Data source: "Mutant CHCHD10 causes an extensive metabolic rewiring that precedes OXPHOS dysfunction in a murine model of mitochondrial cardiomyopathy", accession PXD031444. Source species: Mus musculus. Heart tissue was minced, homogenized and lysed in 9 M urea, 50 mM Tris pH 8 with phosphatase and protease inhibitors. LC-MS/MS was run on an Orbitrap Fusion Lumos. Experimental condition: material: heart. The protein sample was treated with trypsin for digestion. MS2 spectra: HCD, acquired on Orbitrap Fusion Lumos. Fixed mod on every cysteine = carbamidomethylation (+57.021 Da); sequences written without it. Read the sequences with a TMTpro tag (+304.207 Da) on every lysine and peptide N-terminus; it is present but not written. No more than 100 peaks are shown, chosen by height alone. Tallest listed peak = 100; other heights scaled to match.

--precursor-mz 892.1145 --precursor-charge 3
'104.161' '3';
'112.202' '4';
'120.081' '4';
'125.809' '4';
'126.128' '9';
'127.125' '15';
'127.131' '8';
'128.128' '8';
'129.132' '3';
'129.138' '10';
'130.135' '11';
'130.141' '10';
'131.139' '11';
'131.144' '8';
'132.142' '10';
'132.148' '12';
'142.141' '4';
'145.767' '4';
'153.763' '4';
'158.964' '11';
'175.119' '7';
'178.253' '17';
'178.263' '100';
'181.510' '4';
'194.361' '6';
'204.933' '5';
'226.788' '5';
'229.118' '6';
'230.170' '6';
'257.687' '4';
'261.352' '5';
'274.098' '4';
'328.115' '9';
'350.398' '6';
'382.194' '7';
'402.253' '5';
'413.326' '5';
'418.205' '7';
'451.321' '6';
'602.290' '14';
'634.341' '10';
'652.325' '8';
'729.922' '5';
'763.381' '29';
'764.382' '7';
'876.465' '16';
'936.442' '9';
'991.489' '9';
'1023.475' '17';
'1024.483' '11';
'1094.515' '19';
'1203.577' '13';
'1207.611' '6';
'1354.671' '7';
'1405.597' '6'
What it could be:
  EAEELDETVFLASFEEINER, probability 90%
Modified residues: only the fixed ones
Chemical formula: C111[13C]7H181N25[15N]2O43
Theoretical neutral mass: 2673.2982 Da
Precursor mass error: +8.8 ppm
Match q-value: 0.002
Protein's organism: Mus musculus
Precursor neutral mass: 2673.322 Da
Fragment assignments: 120.081: imm F | 126.128: reporter ion | 127.125: reporter ion | 127.131: reporter ion | 128.128: reporter ion | 129.132: reporter ion | 129.138: reporter ion | 130.135: reporter ion | 130.141: reporter ion | 131.139: reporter ion | 131.144: reporter ion | 132.142: reporter ion | 132.148: reporter ion | 175.119: y1 | 418.205: y3 | 634.341: b3 | 763.381: b4 | 764.382: b4 13C | 876.465: b5 | 936.442: y7 | 991.489: b6 | 1023.475: y8 | 1024.483: y8 13C | 1094.515: y9 | 1203.577: b8-H2O | 1354.671: y11